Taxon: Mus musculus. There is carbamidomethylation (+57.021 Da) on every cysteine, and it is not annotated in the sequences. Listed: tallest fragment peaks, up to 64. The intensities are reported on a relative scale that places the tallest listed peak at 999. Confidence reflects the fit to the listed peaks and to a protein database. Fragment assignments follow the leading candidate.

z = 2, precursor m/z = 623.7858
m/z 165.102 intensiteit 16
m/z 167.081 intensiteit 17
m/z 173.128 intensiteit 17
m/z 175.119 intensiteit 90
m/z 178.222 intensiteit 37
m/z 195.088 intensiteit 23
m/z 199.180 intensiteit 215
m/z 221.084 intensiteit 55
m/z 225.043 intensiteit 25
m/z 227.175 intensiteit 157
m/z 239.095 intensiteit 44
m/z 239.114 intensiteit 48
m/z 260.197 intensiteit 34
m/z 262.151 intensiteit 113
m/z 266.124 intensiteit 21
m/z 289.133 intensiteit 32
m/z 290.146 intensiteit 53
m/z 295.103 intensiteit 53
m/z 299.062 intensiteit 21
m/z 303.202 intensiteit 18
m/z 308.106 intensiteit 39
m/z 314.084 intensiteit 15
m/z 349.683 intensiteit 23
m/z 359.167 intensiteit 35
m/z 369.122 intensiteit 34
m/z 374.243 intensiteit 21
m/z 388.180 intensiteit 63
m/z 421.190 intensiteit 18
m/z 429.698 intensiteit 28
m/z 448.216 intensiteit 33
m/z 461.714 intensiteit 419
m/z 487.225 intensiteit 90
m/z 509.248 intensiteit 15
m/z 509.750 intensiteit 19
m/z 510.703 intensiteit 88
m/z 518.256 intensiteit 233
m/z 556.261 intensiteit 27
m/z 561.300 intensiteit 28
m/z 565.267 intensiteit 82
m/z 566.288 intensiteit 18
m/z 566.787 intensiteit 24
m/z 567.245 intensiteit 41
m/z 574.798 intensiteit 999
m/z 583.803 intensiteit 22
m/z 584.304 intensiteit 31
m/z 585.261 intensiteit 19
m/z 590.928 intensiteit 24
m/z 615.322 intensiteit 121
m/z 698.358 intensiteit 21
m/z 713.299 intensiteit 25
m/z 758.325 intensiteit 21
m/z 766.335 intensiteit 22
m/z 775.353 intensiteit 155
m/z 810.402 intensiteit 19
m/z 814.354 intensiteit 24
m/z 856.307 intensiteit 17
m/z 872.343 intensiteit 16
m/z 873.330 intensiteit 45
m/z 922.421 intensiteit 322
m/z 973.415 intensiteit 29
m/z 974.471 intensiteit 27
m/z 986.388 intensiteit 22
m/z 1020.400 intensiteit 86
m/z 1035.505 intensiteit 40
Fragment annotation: 175.119 = y1, 199.180 = a2, 227.175 = b2, 289.133 = int CK, 290.146 = y2, 308.106 = int FC, 359.167 = y3-H3PO4, 374.243 = b3, 388.180 = y6-H3PO4^2, 421.190 = int LFC, 461.714 = y7-H3PO4^2, 487.225 = y4-H3PO4, 510.703 = y7^2, 518.256 = y8-H3PO4^2, 567.245 = y8^2, 574.798 = p-H3PO4^2, 615.322 = y5-H3PO4, 713.299 = y5, 775.353 = y6-H3PO4, 856.307 = y6-NH3, 873.330 = y6, 922.421 = y7-H3PO4, 974.471 = b8-H3PO4, 1020.400 = y7, 1035.505 = y8-H3PO4
Best match: ILFCKQS[Phospho]DR
Confidence: firm, 99%
Modified residues: phosphorylation on S7
Elemental formula: C50H84N15O18PS
Error: -0.5 ppm
Bonds covered: 6 of 8
Protein match: Obscurin (Obscn, A2AAJ9)
Organism: Mus musculus
Neutral mass: 1245.557 Da